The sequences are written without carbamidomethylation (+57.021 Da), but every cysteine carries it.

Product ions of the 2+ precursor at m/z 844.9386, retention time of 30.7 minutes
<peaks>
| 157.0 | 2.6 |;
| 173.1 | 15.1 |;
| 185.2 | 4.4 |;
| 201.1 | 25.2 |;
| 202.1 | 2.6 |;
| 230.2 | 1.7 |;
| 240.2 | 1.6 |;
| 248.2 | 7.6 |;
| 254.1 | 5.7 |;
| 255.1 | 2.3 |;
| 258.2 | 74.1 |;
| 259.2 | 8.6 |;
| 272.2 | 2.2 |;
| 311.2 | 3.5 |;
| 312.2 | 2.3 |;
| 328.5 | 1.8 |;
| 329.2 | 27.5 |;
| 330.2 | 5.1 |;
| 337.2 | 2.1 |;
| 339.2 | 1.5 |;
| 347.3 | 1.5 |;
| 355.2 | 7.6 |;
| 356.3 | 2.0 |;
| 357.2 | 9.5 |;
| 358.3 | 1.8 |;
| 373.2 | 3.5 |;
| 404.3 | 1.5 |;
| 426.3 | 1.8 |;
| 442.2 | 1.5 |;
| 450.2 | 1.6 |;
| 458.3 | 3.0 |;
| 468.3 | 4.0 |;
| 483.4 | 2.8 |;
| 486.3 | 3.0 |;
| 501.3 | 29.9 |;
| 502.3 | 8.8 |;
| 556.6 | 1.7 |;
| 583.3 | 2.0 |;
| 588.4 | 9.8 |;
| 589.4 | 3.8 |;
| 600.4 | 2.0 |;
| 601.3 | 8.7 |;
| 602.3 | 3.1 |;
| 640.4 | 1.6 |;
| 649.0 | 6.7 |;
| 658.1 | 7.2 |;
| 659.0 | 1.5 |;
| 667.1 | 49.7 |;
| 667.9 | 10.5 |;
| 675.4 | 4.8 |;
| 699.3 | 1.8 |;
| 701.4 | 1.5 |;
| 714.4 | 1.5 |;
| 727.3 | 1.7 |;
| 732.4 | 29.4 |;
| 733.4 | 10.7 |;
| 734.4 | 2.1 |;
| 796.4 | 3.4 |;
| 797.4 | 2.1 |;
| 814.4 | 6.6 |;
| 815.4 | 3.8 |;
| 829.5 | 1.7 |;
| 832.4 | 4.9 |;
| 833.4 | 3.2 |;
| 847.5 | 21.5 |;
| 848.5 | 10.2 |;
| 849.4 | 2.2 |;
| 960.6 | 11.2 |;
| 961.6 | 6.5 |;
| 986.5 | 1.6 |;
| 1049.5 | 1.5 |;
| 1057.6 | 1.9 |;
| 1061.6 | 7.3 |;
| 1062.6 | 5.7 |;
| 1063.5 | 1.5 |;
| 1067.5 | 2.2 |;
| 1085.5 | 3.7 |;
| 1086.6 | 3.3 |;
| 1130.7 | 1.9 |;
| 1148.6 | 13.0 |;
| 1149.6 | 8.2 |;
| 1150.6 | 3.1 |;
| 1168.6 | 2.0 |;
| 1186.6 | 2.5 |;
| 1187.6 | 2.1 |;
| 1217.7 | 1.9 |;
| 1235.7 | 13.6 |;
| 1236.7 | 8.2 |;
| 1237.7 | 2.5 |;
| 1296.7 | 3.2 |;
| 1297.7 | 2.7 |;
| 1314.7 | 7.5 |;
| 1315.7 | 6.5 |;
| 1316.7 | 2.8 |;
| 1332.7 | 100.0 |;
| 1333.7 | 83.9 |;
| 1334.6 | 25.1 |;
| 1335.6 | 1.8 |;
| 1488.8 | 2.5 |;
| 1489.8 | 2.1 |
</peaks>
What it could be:
1. SLGVPSSTLDGSSPGVTK	0.99
Elemental formula: C71H121N19O28 | Calculated monoisotopic mass: 1687.8628 Da | Error: -0.1 ppm | Intensity explained: 72% | Cleavages seen: 14 of 17 | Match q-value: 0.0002 | Measured neutral mass: 1687.863 Da | Order taken from the database: S1-L2, G15-V16, T17-K18
Annotated peaks: 1332.7 -> y14, 1333.7 -> y14 13C, 258.2 -> b3, 667.1 -> y14^2+, 501.3 -> y5, 732.4 -> y8, 329.2 -> a4 or y3-18, 201.1 -> b2, 847.5 -> y9, 173.1 -> a2, 1235.7 -> y13, 1148.6 -> y12, 960.6 -> y10, 733.4 -> y8 13C, 848.5 -> y9 13C, 588.4 -> y6, 357.2 -> b4, 502.3 -> y5 13C, 1236.7 -> y13 13C, 1149.6 -> y12 13C, 248.2 -> y2, 1061.6 -> y11, 961.6 -> y10 13C, 1062.6 -> y11 13C, 675.4 -> y7, 589.4 -> y6 13C, 483.4 -> y5-18, 1488.8 -> y16, 1489.8 -> y16 13C, 358.3 -> b4 13C, 339.2 -> b4-18, 404.3 -> y4

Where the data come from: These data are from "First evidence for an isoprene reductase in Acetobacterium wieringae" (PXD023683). Experimental condition: organism: enrichment culture (Acetobacterium wieringae and Comamonas sp.); material: cells; medium: H2/bicarbonate minimal medium; treatment: isoprene; time: 10 days. Digestion of the proteins employed trypsin. How were the spectra acquired? On Orbitrap Fusion Lumos, using HCD. Fragment tolerance: 0.5 m/z.